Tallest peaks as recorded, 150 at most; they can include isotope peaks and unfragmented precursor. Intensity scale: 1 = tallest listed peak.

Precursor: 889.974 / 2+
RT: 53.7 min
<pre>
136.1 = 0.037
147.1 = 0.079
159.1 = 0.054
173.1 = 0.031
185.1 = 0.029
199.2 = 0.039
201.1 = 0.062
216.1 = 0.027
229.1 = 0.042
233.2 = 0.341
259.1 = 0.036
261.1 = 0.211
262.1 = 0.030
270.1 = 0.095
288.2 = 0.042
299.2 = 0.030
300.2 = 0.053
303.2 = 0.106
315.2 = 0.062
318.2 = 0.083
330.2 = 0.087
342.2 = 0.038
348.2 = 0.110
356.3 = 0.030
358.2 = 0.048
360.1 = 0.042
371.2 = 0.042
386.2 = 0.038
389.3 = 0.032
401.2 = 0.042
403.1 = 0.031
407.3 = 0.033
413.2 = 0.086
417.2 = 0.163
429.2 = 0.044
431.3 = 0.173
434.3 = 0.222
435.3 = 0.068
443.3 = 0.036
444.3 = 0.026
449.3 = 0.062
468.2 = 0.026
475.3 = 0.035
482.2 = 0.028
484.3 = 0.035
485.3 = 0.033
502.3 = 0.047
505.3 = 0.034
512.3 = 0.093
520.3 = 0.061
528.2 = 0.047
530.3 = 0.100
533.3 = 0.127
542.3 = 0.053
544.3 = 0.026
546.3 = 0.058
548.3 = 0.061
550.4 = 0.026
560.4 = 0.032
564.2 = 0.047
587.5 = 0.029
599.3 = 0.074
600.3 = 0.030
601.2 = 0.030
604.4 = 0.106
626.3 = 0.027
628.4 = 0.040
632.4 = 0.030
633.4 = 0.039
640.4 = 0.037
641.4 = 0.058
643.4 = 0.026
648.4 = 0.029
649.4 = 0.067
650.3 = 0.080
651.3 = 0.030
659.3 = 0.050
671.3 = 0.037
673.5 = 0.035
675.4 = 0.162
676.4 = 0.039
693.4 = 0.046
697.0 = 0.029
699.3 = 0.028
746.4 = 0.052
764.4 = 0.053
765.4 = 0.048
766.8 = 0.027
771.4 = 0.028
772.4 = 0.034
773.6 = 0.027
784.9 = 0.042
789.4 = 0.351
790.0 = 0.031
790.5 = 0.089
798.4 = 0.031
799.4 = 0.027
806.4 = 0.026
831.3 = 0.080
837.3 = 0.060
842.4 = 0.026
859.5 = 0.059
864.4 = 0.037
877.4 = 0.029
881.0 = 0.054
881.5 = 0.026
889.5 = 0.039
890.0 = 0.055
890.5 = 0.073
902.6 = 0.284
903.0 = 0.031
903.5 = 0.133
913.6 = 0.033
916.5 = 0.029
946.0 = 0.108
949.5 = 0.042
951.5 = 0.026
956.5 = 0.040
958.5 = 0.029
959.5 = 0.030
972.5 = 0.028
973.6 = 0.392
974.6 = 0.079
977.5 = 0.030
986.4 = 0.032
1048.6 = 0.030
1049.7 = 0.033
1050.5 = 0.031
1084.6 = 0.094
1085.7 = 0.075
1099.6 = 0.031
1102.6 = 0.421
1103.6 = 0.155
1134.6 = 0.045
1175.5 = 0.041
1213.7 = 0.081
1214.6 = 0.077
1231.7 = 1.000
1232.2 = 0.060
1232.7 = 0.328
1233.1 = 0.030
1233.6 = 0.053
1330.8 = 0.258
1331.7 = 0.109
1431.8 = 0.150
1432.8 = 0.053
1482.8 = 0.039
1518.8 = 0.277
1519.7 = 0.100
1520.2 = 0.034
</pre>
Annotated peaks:
- y1 +K, 147.1
- y3 +GV, 303.2
- y4 +M, 434.3
- y5 +V, 533.3
- y6 +A, 604.4
- y7 +A, 675.4
- y8 +N, 789.4
- y9 +I, 902.6
- y10 +A, 973.6
- y11 +E, 1102.6
- y12 +E, 1231.7
- y13 +V, 1330.8
- y14 +T, 1431.8
- y15 +S, 1518.8
- b2 +IF, 261.1
- b3 +S, 348.2
- b4 +T, 449.3
- b5 +V, 548.3
- b7 +EE, 806.4
- b8 +A, 877.4
- b11 +INA, 1175.5
- y4-NH3, 417.2
- y8-NH3, 772.4
- y10-NH3, 956.5
- y11-H2O, 1084.6
- y12-H2O, 1213.7
- b3-H2O, 330.2
- b4-H2O, 431.3
- b5-H2O, 530.3
- b6-H2O, 659.3
- b8-H2O, 859.5
- b9-H2O, 972.5
- a2, 233.2
- a6, 649.4
- y4 13C, 435.3
- y7 13C, 676.4
- y10 13C, 974.6
- y11 13C, 1103.6
- y13 13C, 1331.7
- y14 13C, 1432.8
- y15 13C, 1519.7
Call: IFSTVEEAINAAVMGVK, 0.99
Modified residues: none
Monoisotopic mass: 1777.9284 Da
Explained intensity: 56%
Bond coverage: 14 of 16
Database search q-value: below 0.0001
Protein's organism: Nitrosopumilus maritimus

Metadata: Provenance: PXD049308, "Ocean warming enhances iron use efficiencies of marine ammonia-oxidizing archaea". Sample: Nitrosopumilus maritimus SCM1. Experimental condition: strain: SCM1; material: whole cells; medium: trace metal clean medium with 1 mM ammonia. Digestion protease: trypsin. Instrument = Orbitrap Fusion. Fragment tolerance: 0.5 m/z.